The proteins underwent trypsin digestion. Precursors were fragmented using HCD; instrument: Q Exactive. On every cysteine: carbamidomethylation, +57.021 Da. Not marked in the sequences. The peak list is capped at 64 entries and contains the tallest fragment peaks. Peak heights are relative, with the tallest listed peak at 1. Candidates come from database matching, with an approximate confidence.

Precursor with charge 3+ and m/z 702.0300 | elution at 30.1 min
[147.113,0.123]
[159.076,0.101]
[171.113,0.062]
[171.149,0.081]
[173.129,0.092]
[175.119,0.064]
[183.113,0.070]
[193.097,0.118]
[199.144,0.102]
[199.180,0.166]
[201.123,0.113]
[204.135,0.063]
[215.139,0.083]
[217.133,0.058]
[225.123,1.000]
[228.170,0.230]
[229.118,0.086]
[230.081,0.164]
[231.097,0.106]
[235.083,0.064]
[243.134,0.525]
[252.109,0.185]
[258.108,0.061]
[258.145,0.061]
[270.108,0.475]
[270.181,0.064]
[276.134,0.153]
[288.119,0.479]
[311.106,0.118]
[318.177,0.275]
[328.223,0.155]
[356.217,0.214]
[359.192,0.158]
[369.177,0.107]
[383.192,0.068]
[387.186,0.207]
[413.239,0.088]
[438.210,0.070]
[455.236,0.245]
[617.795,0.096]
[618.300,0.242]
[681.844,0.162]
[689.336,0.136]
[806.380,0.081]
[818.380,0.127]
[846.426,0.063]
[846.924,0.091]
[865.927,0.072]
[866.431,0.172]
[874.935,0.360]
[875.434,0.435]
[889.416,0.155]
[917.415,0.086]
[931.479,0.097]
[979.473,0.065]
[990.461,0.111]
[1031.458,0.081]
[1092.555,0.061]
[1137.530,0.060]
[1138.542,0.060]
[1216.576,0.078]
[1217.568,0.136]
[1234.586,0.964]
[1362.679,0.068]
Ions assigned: y1 at 147.113, y2 at 204.135, y3 at 318.177, y4 at 455.236, y5 at 618.300, y6 at 689.336, y7 at 818.380, y8 at 889.416, y9 at 990.461, y10 at 1137.530, y11 at 1234.586, y11^2+ at 617.795, y12 at 1362.679, y12^2+ at 681.844, y15^2+ at 846.426, y16^2+ at 874.935, y17^2+ at 931.479, b2 at 243.134, b3 at 356.217, b4 at 413.239, y4-17 at 438.210, y11-18 at 1216.576, y11-17 at 1217.568, y16-18^2+ at 865.927, b2-18 at 225.123, a2 at 215.139, a3 at 328.223, int. GT at 159.076, int. IG at 171.113, int. EV-28 at 201.123, int. VK at 228.170, int. EV at 229.118, int. TE at 231.097, int. HN at 252.109, int. GTE-18 at 270.108, int. GTE at 288.119, int. GTEV at 387.186, y15^2+ 13C at 846.924, y16^2+ 13C at 875.434, y10 13C at 1138.542
Top candidate: [Acetyl]-SLIGTEVKPFTAEAYHNGK, 99%
Monoisotopic mass: 2103.0637 Da; Mass error: +2.1 ppm; Share of listed intensity explained: 78%; Cleavages seen: 15 of 18; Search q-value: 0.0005; Residues the ladder does not order: S1-L2, T5-V7